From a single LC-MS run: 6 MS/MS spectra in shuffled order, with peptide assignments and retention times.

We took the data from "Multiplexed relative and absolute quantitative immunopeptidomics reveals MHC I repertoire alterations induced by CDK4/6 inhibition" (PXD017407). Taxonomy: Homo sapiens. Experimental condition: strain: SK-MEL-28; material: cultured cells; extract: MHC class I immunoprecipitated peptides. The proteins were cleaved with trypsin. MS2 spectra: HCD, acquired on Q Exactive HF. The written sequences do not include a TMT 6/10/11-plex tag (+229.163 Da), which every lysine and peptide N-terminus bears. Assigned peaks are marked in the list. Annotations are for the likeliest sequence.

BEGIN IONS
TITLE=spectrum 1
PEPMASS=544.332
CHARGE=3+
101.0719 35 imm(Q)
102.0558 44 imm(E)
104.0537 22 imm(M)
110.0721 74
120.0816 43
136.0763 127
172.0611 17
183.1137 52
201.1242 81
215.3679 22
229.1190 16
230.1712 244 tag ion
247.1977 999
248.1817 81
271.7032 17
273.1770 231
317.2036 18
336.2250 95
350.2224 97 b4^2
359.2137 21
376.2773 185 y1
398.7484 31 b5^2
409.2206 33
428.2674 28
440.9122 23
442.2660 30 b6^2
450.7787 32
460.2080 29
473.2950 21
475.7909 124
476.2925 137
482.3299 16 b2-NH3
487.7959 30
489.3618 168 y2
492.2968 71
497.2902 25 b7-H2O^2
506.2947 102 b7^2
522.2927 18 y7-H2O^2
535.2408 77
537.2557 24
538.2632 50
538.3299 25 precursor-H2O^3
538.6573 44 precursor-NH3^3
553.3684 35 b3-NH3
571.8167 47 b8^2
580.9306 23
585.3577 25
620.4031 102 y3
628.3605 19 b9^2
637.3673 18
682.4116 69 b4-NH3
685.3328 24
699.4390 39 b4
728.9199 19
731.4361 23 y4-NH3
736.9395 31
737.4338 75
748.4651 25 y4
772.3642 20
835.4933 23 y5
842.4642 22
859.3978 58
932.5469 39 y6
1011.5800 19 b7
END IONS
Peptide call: RLAEPSQMLK
Chance of being right: 0.99
Next best: n/a
RT (min): 96.7

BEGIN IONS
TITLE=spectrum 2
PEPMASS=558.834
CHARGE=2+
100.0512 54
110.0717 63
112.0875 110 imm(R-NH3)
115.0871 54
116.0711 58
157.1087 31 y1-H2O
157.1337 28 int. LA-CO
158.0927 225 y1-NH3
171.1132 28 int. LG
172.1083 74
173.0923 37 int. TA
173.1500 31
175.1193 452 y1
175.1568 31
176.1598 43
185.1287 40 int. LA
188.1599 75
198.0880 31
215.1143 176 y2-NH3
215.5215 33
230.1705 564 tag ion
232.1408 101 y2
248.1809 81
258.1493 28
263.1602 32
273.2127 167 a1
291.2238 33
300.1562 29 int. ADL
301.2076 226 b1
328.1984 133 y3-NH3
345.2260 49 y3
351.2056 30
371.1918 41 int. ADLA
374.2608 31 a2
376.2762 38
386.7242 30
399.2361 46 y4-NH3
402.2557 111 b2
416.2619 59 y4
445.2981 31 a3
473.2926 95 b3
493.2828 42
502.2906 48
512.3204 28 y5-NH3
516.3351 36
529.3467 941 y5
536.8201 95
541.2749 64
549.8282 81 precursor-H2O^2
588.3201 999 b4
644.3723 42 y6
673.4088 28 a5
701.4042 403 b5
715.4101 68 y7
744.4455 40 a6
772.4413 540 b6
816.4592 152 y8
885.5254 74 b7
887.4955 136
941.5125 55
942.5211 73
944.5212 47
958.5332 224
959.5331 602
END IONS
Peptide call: ATADLALGR
Chance of being right: 0.99
Next best: n/a
RT (min): 84.5

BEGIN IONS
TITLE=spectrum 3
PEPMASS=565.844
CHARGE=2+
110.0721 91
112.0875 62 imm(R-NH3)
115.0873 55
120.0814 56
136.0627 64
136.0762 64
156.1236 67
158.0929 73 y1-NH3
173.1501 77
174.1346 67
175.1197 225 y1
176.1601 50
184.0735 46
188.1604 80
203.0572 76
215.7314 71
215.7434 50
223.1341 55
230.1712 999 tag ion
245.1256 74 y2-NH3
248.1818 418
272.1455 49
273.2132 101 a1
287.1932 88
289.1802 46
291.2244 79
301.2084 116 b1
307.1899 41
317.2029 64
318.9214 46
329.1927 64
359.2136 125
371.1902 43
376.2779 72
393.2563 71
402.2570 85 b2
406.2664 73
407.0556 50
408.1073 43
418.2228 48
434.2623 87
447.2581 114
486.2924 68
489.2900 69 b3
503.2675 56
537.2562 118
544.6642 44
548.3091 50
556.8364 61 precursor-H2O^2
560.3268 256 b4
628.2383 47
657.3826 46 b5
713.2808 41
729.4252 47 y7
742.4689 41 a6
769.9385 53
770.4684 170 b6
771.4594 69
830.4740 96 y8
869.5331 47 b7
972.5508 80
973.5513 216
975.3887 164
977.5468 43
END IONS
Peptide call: ATSAPLVSR
Chance of being right: 0.99
Next best: n/a
RT (min): 52.1

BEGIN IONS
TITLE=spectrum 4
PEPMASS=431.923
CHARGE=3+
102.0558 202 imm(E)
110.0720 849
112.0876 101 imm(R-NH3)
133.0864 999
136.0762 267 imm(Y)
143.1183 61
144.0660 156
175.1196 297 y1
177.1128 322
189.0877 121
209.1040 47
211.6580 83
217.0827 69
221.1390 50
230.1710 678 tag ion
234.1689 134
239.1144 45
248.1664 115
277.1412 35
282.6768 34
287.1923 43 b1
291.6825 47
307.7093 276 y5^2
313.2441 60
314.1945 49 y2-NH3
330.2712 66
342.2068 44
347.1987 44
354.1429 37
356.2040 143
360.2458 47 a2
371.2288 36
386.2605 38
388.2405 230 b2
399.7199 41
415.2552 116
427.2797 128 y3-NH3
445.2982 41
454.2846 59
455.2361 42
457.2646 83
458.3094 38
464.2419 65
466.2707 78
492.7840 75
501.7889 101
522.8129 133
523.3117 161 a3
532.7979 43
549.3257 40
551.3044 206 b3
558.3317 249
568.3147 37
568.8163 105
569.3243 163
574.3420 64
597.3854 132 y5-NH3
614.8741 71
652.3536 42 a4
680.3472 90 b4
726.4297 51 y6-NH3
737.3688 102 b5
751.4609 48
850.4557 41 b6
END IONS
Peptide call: GTYEGLLRR
Chance of being right: 0.99
Next best: n/a
RT (min): 81.5

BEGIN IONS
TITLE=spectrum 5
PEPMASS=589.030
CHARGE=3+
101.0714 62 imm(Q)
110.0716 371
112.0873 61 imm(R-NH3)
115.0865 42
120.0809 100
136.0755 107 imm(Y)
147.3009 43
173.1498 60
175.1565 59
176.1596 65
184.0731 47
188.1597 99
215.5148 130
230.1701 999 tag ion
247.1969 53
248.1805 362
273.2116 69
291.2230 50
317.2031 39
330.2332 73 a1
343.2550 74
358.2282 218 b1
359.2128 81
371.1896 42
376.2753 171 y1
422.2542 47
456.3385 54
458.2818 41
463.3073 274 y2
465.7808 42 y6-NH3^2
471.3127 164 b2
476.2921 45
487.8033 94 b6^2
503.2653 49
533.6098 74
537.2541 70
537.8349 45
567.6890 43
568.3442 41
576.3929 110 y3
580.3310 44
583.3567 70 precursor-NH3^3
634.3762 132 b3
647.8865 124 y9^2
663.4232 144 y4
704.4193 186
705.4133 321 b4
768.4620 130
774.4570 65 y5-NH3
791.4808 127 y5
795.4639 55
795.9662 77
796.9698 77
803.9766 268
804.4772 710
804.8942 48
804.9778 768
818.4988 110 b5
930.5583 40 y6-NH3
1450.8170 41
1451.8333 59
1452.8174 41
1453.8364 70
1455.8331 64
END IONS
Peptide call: QIYAIRQSISK
Chance of being right: 0.99
Next best: n/a
RT (min): 111.9

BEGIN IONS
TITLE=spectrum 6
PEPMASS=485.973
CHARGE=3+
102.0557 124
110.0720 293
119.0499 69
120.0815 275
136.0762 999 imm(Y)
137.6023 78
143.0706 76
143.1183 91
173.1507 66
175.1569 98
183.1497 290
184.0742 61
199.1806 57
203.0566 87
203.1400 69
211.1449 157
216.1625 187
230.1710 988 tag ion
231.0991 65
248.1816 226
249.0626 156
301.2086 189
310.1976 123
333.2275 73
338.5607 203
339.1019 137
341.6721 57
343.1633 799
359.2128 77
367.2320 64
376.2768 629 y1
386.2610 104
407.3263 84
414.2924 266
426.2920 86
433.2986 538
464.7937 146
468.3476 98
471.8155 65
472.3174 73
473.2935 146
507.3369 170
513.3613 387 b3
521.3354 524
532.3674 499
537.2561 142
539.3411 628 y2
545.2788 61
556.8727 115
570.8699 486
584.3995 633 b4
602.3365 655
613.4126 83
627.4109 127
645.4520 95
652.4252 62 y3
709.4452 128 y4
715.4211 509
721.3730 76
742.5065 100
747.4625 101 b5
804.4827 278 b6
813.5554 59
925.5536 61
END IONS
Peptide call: VALAYGIYK
Chance of being right: 0.98
Next best: n/a
RT (min): 141.3